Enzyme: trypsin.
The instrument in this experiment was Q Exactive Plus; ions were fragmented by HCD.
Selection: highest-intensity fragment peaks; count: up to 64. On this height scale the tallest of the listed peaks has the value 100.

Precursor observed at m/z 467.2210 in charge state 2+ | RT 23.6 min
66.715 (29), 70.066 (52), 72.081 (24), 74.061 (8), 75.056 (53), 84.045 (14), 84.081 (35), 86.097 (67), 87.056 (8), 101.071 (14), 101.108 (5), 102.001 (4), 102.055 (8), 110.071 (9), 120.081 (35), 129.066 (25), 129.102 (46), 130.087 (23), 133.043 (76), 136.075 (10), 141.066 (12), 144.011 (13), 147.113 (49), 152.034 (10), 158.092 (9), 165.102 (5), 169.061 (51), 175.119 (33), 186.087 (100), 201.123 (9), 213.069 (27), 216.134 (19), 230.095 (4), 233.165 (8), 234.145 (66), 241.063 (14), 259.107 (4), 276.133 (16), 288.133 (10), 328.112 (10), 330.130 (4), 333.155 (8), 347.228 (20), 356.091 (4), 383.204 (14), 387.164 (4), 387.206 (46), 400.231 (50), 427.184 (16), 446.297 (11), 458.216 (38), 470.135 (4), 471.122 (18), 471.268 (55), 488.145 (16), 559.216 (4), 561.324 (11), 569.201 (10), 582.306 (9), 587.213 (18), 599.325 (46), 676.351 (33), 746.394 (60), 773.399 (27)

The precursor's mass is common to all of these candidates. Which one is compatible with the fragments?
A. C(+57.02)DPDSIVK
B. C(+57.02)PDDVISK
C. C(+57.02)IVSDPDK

Answer B: C(+57.02)PDDVISK. Matched b and y fragment ions: 6 for A, 10 for B and 3 for C.

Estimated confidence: 0.99
What each peak is: 70.066 imm. P; 72.081 imm. V; 84.081 imm. K-NH3; 86.097 imm. L/I; 101.108 imm. K; 129.102 y1-H2O; 130.087 y1-NH3; 133.043 a1; 147.113 y1; 216.134 y2-H2O; 230.095 a2; 234.145 y2; 328.112 internal-PDD; 330.130 internal-DDV; 347.228 y3; 387.206 y7++; 427.184 internal-PDDV; 446.297 y4; 458.216 p-H2O++; 470.135 b4-H2O; 488.145 b4; 559.216 a5; 561.324 y5; 569.201 b5-H2O; 587.213 b5; 676.351 y6; 773.399 y7